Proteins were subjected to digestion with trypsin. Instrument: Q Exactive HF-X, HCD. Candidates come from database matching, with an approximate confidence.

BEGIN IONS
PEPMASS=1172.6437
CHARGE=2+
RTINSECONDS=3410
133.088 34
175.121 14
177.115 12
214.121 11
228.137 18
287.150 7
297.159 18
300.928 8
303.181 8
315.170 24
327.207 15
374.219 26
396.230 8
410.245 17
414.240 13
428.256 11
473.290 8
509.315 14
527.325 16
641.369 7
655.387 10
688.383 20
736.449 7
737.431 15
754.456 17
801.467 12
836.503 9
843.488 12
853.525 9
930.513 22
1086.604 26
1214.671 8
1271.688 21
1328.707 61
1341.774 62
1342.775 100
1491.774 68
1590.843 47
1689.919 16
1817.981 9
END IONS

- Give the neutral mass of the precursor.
  First m/z − 1.00728, then × 2: 2343.273 Da.

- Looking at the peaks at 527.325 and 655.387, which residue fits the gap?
  Gap 128.062: glutamine (Q), residue mass 128.059.

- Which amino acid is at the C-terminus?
  Arginine (R).

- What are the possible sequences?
  LNSIVQVVYGGQGVELSQVAQR
Certainty: 90%

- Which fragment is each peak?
  175.121 [y1]; 303.181 [y2]; 374.219 [y3]; 473.290 [y4]; 688.383 [y6]; 801.467 [y7]; 930.513 [y8]; 1086.604 [y10]; 1214.671 [y11]; 1271.688 [y12]; 1328.707 [y13]; 1491.774 [y14]; 1590.843 [y15]; 1689.919 [y16]; 1817.981 [y17]; 228.137 [b2]; 315.170 [b3]; 428.256 [b4]; 527.325 [b5]; 655.387 [b6]; 754.456 [b7]; 853.525 [b8]; 297.159 [b3-H2O]; 410.245 [b4-H2O]; 509.315 [b5-H2O]; 736.449 [b7-H2O]; 737.431 [b7-NH3]; 836.503 [b8-NH3]; 327.207 [internal-VQV]; 414.240 [internal-NSIV]

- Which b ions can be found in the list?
  b2, b3, b4, b5, b6, b7 and b8.

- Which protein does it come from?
  Formate--tetrahydrofolate ligase (fhs, A0AB35FYW7, Leuconostoc gelidum), residues 446 to 467.

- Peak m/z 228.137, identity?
  Assignment for m/z 228.137: b2, i.e. the first 2 residues (LN), charge 1+.

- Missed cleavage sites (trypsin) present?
  Missed cleavages: none.